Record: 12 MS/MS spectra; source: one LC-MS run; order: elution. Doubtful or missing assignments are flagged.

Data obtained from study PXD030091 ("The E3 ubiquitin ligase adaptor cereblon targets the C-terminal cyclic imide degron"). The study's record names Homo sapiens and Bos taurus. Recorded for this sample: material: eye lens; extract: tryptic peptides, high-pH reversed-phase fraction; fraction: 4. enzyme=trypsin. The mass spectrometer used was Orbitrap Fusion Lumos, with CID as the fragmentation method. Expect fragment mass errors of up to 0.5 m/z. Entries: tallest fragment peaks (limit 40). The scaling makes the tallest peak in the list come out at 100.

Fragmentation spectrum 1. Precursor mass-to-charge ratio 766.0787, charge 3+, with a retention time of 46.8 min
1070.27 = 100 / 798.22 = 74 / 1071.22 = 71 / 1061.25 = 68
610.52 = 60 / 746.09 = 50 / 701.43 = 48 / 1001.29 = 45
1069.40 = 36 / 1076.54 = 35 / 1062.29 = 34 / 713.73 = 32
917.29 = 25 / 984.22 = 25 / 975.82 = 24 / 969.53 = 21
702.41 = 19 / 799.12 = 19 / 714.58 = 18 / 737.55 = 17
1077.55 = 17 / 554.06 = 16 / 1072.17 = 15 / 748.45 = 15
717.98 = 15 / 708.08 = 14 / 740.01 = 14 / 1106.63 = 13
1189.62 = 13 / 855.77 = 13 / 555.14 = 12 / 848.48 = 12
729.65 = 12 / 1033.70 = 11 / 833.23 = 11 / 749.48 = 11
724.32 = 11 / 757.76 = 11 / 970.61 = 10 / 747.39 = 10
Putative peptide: (tmt)-VQEDFVEIHGK(tmt)HNER with an M+1 precursor
Estimated probability: 99%
Assigned peaks: y7^2 554.06; y8^2 610.52; b4 701.43; b4 M+1 702.41; y10^2 724.32; y11^2 798.22; b5 848.48; y12^2 855.77; y6 969.53; y6 M+1 970.61; y14^2 984.22; b14^2 1061.25; b7 1076.54; b7 M+1 1077.55; y7 1106.63; b8 1189.62

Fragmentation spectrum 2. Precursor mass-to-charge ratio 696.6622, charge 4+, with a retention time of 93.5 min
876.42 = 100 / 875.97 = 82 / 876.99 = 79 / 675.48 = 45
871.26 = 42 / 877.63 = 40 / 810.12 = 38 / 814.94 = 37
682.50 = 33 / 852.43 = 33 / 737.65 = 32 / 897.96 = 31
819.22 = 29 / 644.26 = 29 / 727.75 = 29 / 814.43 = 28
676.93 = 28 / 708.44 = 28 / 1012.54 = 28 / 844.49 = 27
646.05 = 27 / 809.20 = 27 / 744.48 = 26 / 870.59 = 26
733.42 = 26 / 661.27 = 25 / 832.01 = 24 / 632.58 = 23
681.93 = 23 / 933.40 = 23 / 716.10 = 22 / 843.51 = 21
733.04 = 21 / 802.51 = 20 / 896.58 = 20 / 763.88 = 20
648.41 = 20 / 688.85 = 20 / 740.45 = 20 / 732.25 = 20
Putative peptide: (tmt)-IDNSVLVLIVGLSTVGAGAYAYK(tmt) with an M+2 precursor
Estimated probability: 50%
Close rivals: another sequence or form [50%]
Assigned peaks: b11^2 676.93; b12^2 733.42; b5-H2O 740.45; y5 844.49; y18^2 or y8-NH3 1012.54

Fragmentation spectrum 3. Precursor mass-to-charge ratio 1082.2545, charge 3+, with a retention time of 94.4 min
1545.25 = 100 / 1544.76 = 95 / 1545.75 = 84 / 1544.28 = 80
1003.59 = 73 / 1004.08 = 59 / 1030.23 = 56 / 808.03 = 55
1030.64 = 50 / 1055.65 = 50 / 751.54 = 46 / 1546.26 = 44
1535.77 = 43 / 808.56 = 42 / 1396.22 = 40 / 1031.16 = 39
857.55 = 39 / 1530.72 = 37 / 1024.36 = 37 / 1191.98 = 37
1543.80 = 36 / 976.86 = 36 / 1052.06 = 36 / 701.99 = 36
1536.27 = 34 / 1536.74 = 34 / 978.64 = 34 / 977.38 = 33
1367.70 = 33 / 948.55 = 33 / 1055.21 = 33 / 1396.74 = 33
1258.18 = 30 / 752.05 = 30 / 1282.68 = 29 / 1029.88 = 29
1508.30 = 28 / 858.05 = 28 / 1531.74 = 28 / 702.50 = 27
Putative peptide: (tmt)-SHGGLGGSYK(tmt)VIVYEMENFQGK(tmt)R with an M+1 precursor
Estimated probability: 85%
Close rivals: another sequence or form [15%]
Assigned peaks: b10^2 701.99; b11^2 751.54; b12^2 808.03; b13^2 857.55; y22^3 976.86; y6 978.64; b15^2 1003.59; y18^2 1282.68; y9 1367.70; y21^2 1396.22; y10 1530.72; y10 M+1 1531.74; b22^2 1535.77

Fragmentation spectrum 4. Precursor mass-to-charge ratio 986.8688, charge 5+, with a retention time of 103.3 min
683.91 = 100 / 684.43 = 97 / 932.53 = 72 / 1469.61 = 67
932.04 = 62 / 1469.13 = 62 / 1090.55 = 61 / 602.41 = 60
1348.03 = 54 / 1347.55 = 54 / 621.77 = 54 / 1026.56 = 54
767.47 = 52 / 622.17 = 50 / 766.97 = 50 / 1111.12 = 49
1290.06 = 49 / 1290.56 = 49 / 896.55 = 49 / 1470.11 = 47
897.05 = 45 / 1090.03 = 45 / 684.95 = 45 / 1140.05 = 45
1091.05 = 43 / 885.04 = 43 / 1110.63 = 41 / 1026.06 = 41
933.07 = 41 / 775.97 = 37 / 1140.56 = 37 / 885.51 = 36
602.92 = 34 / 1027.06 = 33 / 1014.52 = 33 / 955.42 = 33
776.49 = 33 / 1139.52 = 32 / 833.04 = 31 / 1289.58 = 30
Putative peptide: (tmt)-K(tmt)GELSDDYPSLQAMGWDGNEVGSFHVHSGAWVC(cam)SQFPGYR with an M+1 precursor
Estimated probability: 80%
Close rivals: another sequence or form [20%]
Assigned peaks: b7^2 602.41; b8^2 683.91; y6 767.47; b10^2 775.97; b12^2 896.55; b13^2 932.04; y8 1014.52; b15^2 1026.06; y20^2 or b27^3 1139.52; y23^2 1290.06; y24^2 1347.55; y26^2 1469.13

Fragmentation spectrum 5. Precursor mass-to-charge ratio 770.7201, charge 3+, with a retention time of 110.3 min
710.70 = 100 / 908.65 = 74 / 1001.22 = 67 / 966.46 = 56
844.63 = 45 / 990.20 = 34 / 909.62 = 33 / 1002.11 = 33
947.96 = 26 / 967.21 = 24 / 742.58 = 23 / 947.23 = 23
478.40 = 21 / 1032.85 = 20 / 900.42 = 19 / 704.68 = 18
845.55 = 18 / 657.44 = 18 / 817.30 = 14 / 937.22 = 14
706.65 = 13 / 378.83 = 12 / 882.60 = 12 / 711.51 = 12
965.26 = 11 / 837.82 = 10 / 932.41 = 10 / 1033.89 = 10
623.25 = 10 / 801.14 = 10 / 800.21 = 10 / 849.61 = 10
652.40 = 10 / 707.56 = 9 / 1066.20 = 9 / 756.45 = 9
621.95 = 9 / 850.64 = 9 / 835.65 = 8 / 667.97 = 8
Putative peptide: (tmt)-VLSGAWVGFEHAGFQGQQY
Estimated probability: 75%
Close rivals: another sequence or form [25%]
Assigned peaks: y5 623.25; b5 657.44; b12^2 742.58; b14-H2O^2 835.65; b14^2 844.63; b15^2 908.65; b16^2 937.22; b17^2 1001.22

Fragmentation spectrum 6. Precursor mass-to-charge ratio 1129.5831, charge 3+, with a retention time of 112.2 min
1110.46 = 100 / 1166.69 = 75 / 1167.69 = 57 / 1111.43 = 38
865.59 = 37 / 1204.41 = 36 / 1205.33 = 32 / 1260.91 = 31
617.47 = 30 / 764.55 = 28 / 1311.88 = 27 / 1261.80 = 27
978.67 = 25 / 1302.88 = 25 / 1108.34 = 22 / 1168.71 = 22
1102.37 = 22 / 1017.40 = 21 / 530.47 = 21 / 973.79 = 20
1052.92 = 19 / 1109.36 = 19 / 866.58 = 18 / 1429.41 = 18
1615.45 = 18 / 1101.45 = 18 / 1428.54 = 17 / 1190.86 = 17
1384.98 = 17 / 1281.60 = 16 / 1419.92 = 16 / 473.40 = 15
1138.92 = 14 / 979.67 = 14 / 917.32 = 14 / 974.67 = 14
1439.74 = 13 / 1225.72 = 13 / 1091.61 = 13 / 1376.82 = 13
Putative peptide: RYRLPSNVDQSALSC(cam)SLSADGMLTFSGPK(tmt)
Estimated probability: 90%
Assigned peaks: y2 473.40; y3 530.47; y4 617.47; y5 764.55; y6 865.59; y6 M+1 866.58; y7 978.67; y7 M+1 979.67; y8-H2O 1091.61; y9 1166.69; y9 M+1 1167.69; y10 1281.60; b25-H2O^2 1376.82; b26^2 1429.41; y12 1439.74

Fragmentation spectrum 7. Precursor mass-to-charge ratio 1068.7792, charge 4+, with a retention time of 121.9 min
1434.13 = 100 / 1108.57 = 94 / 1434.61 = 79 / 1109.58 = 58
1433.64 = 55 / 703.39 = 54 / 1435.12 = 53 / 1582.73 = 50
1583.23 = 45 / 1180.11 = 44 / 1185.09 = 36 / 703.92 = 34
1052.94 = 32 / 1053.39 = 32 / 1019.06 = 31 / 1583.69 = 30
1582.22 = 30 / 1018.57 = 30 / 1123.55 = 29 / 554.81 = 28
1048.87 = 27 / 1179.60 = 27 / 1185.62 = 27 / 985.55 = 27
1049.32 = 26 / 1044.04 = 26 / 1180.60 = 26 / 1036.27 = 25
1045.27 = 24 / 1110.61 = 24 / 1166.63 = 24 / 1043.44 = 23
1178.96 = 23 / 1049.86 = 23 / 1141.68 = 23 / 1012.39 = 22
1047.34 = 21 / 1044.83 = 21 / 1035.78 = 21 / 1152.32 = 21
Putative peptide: (tmt)-VTLFEGEN(deam)FQGC(cam)K(tmt)FELNDDYPSLPSM(ox)GWASK(tmt) with an M+1 precursor
Estimated probability: 45%
Close rivals: (tmt)-VTLFEGENFQ(deam)GC(cam)K(tmt)FELNDDYPSLPSM(ox)GWASK(tmt) with an M+1 precursor [10%]; another sequence or form [45%]
Assigned peaks for the first candidate: y8^2 554.81; y11^2 or y4-NH3 703.39; b13^2 985.55; y8 1108.57; y8 M+1 1109.58; b15^2 1123.55; b16^2 1180.11; b20^2 1434.13; b11-H2O 1434.61; b23^2 1582.73

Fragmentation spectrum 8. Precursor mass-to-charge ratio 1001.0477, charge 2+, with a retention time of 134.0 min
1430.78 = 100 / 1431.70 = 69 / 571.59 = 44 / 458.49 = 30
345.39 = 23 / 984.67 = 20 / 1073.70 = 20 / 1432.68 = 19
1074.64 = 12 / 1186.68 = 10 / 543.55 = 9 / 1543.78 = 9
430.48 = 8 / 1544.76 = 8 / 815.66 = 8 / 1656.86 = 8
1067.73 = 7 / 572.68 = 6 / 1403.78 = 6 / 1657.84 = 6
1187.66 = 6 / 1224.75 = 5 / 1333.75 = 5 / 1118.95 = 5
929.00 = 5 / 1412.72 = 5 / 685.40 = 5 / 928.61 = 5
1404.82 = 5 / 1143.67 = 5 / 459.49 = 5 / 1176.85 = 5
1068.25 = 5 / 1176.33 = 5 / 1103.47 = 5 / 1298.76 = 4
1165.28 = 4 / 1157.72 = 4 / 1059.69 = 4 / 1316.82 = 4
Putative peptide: (tmt)-DLLPFLSSTISPYYR
Estimated probability: 99%
Assigned peaks: b1 345.39; a2 430.48; b2 458.49; b2 M+1 459.49; a3 543.55; b3 571.59; b3 M+1 572.68; y5 685.40; b5 815.66; b6 928.61; y9 1073.70; y9 M+1 1074.64; y10 1186.68; y10 M+1 1187.66; b10-H2O 1298.76; y11 1333.75; b11 1403.78; b11 M+1 1404.82; y12-H2O 1412.72; y12 1430.78; y12 M+1 1431.70; y13 1543.78; y13 M+1 1544.76; y14 1656.86; y14 M+1 1657.84

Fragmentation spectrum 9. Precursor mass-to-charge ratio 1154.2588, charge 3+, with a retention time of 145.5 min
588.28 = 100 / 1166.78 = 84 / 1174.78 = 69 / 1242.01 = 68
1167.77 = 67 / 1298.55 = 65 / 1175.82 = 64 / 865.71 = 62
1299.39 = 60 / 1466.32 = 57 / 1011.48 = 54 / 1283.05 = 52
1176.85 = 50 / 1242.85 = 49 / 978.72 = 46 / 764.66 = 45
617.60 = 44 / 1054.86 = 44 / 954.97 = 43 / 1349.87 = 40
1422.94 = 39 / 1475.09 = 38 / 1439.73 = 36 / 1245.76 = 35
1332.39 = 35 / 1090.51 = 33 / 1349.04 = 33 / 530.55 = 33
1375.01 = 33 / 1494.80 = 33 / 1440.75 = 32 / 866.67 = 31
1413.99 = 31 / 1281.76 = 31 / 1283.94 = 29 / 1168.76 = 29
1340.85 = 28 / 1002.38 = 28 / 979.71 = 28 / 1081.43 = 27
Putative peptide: (tmt)-YRLPSN(deam)VDQSALSC(cam)SLSADGMLTFSGPK(tmt)
Estimated probability: 50%
Close rivals: (tmt)-YR(cit)LPSNVDQSALSC(cam)SLSADGMLTFSGPK(tmt) [20%]; (tmt)-YRLPSNVDQ(deam)SALSC(cam)SLSADGMLTFSGPK(tmt) [10%]; another sequence or form [20%]
Assigned peaks for the first candidate: y3 530.55; y4 617.60; y5 764.66; y6 865.71; y6 M+1 866.67; b15^2 954.97; y7 978.72; y7 M+1 979.71; y9 1166.78; y9 M+1 1167.77; y10 1281.76; b24^2 1422.94; b25^2 1466.32; b26^2 1494.80

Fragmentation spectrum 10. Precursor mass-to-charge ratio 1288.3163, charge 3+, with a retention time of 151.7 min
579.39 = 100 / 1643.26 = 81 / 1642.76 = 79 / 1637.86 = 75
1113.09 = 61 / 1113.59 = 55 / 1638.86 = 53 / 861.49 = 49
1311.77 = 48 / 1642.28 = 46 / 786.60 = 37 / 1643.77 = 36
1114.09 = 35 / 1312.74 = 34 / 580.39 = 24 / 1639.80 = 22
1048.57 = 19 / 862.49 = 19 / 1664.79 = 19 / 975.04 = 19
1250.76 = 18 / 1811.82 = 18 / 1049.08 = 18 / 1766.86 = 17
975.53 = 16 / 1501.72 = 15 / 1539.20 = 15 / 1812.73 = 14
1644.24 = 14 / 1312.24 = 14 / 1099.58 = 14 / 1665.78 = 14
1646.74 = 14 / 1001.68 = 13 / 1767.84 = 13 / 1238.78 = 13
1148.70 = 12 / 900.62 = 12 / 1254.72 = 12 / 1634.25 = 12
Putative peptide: (tmt)-FSDPGQPMSFVLEFHFEPDDYFTNPVLTK(tmt)
Estimated probability: 80%
Close rivals: (tmt)-FSDPGQPMSFVLEFHFEPNDYFTNPVLTK(tmt) with an M+1 precursor [10%]
Assigned peaks for the first candidate: b3 579.39; b3 M+1 580.39; y5 786.60; b6 861.49; b6 M+1 862.49; y6 900.62; b15^2 975.04; y7 1001.68; b16^2 1048.57; b17^2 1113.09; y8 1148.70; y9 1311.77; y23^2 1501.72; b24^2 1539.20; y26^2 1643.26; b13-H2O 1646.74; b13 1664.79; b13 M+1 1665.78; b14 1811.82; b14 M+1 1812.73

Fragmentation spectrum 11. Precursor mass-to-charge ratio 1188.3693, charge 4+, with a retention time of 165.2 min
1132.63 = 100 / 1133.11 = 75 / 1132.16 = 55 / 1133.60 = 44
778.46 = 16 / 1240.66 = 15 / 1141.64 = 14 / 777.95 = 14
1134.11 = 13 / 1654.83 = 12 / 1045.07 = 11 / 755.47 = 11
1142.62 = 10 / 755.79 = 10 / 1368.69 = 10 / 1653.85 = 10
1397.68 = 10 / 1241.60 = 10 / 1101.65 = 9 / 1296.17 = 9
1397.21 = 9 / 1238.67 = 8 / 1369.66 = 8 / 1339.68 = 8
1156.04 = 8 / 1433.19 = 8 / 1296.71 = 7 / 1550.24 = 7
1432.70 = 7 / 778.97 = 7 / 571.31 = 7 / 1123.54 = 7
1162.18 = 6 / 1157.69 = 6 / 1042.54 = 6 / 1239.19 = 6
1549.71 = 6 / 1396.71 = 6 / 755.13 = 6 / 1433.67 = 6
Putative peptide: (tmt)-GSTPEAAAQVVQWVSFADSDIVPPASTWVFPTLGIMHHN(deam)K(tmt)
Estimated probability: 45%
Close rivals: (tmt)-GSTPEAAAQVVQWVSFADSDIVPPASTWVFPTLGIMHHNK(tmt) with an M+1 precursor [20%]; another sequence or form [35%]
Assigned peaks for the first candidate: b10^2 571.31; b13^2 777.95; b9 1042.54; b10-H2O 1123.54; y18^2 1132.16; b10 1141.64; b10 M+1 1142.62; y20^2 1238.67; b11 1240.66; b11 M+1 1241.60; y21^2 1296.17; y22^2 1339.68; b12 1368.69; b12 M+1 1369.66; y23^2 1397.21; y24^2 1432.70; y26^2 1549.71; b14 1653.85; b14 M+1 1654.83

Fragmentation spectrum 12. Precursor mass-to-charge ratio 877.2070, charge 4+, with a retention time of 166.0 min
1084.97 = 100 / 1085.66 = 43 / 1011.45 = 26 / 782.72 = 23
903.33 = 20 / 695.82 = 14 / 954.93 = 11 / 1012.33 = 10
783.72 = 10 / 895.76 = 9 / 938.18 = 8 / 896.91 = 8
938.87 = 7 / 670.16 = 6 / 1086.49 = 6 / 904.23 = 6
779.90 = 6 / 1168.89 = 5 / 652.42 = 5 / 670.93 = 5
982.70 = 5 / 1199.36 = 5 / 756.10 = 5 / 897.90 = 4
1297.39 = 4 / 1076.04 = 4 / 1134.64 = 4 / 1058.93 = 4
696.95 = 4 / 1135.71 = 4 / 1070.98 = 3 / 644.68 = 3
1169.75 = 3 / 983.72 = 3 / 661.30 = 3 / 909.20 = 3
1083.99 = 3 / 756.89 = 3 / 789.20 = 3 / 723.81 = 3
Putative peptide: (tmt)-LFDQFFGEHLLESDLFPASTSLSPFYLR
Estimated probability: 90%
Assigned peaks: y5 695.82; y5 M+1 696.95; y6 782.72; y6 M+1 783.72; b11^2 789.20; y7 895.76; b14^2 954.93; y8 982.70; y8 M+1 983.72; b15^2 1011.45; y9 1083.99; b16^2 or b7 1084.97; b18^2 1168.89